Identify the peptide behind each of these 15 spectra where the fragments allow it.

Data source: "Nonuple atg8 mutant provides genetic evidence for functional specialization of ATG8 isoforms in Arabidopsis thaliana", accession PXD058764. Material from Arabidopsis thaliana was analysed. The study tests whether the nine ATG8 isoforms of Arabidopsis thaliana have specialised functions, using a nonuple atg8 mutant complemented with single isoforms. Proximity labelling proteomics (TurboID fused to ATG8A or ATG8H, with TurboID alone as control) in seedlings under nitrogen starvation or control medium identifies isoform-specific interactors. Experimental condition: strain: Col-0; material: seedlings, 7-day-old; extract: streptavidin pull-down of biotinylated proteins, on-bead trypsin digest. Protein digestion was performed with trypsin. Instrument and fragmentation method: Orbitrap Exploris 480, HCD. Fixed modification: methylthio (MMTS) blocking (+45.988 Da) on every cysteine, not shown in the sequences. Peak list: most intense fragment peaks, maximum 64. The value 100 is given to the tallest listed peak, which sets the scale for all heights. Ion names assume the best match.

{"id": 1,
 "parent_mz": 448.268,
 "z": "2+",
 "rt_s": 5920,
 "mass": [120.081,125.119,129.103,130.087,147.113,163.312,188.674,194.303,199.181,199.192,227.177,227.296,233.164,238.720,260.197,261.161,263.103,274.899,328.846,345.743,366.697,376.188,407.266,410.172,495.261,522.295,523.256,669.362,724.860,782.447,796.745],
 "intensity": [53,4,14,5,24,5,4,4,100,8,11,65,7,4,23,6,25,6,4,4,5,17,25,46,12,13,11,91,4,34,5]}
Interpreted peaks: 147.113 (y1), 260.197 (y2), 407.266 (y3), 522.295 (y4), 669.362 (y5), 782.447 (y6), 227.177 (b2), 129.103 (y1-H2O), 130.087 (y1-NH3), 199.181 (a2), 233.164 (int(IF-CO)), 261.161 (int(IF)), 263.103 (int(FD)), 376.188 (int(IFD)), 410.172 (int(FDF)), 523.256 (int(IFDF)), 120.081 (imm F)
Sequence: IIFDFLK (0.95)

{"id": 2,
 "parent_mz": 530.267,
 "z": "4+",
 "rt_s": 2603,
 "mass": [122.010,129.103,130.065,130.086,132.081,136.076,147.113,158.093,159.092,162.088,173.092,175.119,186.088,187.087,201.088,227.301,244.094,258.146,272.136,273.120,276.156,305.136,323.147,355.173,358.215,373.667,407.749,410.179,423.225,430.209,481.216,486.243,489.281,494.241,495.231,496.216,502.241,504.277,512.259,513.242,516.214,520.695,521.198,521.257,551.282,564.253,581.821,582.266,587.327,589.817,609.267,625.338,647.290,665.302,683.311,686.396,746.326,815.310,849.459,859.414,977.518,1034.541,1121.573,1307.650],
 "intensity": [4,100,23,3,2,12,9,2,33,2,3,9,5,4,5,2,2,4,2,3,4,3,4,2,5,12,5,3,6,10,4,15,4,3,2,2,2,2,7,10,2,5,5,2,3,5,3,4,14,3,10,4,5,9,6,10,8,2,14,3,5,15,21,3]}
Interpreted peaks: -
Sequence: none found

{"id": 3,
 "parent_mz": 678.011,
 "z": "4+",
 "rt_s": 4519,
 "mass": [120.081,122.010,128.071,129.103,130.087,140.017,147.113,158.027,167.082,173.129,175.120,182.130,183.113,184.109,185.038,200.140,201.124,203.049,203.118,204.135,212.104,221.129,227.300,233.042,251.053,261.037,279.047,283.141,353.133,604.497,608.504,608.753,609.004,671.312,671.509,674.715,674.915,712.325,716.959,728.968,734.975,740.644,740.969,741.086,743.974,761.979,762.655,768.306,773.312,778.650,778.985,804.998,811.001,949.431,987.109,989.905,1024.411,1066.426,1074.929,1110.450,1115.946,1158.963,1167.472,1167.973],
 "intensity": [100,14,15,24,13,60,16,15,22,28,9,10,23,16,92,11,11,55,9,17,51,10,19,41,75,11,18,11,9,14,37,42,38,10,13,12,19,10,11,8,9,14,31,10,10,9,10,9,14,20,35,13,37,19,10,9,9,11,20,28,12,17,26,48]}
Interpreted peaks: -
Sequence: no reliable match

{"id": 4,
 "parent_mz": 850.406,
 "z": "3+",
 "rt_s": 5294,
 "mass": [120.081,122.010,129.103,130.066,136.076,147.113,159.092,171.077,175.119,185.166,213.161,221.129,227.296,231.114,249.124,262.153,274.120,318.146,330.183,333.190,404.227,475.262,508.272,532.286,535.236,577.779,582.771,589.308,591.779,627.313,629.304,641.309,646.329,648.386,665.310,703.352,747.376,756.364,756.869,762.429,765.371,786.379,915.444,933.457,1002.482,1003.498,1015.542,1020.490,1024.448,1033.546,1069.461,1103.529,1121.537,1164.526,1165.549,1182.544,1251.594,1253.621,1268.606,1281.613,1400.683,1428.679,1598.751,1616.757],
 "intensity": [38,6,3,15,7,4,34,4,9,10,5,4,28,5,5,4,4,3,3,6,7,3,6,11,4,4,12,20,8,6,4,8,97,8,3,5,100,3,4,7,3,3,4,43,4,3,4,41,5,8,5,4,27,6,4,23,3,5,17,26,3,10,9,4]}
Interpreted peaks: -
Sequence: no confident match

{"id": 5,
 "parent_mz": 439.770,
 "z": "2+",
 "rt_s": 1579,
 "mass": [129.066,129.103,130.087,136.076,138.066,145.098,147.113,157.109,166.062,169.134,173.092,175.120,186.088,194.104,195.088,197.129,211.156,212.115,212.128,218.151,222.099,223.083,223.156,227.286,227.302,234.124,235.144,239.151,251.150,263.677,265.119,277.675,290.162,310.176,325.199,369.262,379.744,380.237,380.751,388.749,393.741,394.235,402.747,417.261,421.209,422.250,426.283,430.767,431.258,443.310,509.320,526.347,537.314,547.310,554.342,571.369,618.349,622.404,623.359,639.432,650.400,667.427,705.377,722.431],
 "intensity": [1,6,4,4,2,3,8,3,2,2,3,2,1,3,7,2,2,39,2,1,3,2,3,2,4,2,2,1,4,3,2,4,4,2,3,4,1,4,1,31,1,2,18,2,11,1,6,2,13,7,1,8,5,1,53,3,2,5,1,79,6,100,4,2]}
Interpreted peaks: -
Sequence: no confident match

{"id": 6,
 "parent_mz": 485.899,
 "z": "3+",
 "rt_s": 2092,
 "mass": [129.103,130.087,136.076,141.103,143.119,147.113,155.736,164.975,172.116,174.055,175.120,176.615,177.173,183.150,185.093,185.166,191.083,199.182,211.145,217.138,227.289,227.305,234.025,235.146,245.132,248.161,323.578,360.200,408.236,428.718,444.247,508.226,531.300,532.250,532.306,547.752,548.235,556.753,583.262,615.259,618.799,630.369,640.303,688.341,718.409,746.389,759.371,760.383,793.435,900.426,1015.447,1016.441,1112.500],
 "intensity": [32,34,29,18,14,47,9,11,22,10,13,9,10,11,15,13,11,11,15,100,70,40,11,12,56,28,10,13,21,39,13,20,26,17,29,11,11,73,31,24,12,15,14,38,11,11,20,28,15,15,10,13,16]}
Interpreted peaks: 147.113 (y1), 248.161 (y2), 900.426 (y8), 1015.447 (y9), 508.226 (y9++), 1112.500 (y10), 556.753 (y10++), 245.132 (b2), 129.103 (y1-H2O), 130.087 (y1-NH3), 547.752 (y10-H2O++), 548.235 (y10-NH3++), 217.138 (a2)
Sequence: MLVPDQSHNGETK (0.80)

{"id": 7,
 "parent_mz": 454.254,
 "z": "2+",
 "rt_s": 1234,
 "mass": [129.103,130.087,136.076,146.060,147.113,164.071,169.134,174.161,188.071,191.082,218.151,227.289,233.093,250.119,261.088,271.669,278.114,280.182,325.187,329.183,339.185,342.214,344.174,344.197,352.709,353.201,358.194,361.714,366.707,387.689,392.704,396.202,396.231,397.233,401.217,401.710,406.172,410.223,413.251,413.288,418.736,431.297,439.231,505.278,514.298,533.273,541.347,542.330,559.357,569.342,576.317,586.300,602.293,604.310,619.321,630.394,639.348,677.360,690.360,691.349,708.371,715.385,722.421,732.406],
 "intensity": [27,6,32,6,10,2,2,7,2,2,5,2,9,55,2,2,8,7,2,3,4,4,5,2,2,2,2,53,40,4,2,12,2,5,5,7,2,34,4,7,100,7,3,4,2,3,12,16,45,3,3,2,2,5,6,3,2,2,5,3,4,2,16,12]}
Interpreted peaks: -
Sequence: no reliable match

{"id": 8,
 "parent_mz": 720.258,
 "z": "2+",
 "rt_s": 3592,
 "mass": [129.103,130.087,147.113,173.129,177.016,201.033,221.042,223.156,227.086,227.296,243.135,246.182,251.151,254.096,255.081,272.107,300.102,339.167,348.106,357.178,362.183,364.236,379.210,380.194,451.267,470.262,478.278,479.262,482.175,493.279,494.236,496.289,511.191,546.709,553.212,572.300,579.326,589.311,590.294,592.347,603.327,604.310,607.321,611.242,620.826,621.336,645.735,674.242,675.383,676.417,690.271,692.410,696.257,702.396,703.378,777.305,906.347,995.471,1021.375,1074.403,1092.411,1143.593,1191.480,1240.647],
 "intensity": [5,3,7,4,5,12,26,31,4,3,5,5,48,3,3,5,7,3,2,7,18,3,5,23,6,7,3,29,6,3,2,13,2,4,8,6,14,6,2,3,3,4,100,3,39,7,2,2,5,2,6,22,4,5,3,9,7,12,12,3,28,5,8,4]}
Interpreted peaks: -
Sequence: no peptide assigned

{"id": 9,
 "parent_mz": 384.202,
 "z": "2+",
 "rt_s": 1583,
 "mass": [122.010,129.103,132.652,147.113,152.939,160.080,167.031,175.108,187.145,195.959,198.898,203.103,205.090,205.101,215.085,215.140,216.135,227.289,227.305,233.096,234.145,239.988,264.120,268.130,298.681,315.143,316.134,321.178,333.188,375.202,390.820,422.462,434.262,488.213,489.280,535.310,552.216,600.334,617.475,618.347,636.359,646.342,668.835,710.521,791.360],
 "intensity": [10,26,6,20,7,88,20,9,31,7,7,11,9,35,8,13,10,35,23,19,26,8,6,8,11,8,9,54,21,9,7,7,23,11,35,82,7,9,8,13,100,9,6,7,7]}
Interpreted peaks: 147.113 (y1), 234.145 (y2), 535.310 (y5), 636.359 (y6), 233.096 (b2), 129.103 (y1-H2O), 216.135 (y2-H2O), 618.347 (y6-H2O), 215.085 (b2-H2O), 205.101 (a2), 375.202 (precursor-H2O++)
Sequence: MTSTLSK (0.65)

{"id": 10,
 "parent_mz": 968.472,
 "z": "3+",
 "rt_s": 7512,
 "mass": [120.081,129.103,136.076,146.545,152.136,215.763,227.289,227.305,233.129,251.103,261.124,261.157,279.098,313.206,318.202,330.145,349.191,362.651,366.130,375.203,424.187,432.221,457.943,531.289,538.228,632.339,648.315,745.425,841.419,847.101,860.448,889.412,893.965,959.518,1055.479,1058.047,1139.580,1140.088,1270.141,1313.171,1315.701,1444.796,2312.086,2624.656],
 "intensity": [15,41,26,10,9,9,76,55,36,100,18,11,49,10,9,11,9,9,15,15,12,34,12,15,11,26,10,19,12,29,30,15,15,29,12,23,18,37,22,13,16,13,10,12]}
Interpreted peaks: -
Sequence: unassigned

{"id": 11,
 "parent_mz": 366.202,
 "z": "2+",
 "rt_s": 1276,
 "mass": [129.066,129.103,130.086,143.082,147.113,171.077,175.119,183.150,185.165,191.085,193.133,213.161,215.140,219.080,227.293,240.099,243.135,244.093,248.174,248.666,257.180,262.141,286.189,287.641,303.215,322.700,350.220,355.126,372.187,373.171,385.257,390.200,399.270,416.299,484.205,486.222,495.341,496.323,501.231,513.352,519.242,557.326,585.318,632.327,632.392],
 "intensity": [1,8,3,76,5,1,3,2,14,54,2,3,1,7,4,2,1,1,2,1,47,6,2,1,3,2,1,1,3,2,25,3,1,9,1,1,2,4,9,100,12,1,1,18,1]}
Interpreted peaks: -
Sequence: unidentified

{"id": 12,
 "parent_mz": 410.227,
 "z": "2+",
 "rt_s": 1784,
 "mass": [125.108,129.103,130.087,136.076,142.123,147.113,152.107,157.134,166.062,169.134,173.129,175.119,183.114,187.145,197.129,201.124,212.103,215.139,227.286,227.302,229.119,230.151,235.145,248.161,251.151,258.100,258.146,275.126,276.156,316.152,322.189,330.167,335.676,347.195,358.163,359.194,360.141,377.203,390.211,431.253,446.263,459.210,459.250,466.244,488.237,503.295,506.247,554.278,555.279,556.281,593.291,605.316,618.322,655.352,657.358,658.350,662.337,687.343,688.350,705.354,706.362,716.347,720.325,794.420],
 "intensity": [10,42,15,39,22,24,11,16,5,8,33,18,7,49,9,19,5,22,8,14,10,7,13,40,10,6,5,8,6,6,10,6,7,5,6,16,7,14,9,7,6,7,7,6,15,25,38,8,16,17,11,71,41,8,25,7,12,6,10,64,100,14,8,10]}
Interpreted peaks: 147.113 (y1), 248.161 (y2), 377.203 (y3), 506.247 (y4), 605.316 (y5), 706.362 (y6), 215.139 (b2), 129.103 (y1-H2O), 130.087 (y1-NH3), 230.151 (y2-H2O), 359.194 (y3-H2O), 488.237 (y4-H2O), 688.350 (y6-H2O), 197.129 (b2-H2O), 554.278 (b5-H2O), 187.145 (a2), 330.167 (int(TVE)), 358.163 (int(VEE)), 360.141 (int(EET)), 459.210 (int(TVEE))
Sequence: LTVEETK (0.95)

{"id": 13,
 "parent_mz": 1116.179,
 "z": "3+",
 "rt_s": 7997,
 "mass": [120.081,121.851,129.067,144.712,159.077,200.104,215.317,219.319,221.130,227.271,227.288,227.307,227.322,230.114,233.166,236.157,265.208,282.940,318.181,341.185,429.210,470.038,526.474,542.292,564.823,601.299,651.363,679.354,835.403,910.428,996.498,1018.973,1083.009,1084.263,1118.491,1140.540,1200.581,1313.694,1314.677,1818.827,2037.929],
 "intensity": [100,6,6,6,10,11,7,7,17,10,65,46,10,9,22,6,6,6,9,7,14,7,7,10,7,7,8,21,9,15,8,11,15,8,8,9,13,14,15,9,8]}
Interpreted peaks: -
Sequence: no confident match

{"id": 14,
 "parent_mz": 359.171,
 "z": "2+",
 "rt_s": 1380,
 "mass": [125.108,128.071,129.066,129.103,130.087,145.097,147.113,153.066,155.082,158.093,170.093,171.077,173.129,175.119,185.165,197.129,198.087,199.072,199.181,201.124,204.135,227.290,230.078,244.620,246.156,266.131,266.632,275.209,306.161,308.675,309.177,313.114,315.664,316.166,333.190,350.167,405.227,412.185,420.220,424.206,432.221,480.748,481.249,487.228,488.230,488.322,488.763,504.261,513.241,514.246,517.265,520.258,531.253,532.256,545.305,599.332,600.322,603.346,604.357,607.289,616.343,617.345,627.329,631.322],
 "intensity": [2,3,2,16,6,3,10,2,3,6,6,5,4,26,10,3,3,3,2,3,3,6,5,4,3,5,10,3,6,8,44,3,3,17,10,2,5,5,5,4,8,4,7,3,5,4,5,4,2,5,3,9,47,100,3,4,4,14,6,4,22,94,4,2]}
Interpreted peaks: -
Sequence: no confident match

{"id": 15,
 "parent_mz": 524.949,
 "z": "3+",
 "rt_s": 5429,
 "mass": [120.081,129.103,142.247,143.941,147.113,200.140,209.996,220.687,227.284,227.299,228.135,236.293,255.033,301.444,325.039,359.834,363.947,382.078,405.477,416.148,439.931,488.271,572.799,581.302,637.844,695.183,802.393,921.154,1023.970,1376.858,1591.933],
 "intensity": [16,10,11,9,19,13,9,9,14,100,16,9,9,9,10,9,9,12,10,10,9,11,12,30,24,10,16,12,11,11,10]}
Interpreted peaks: -
Sequence: unknown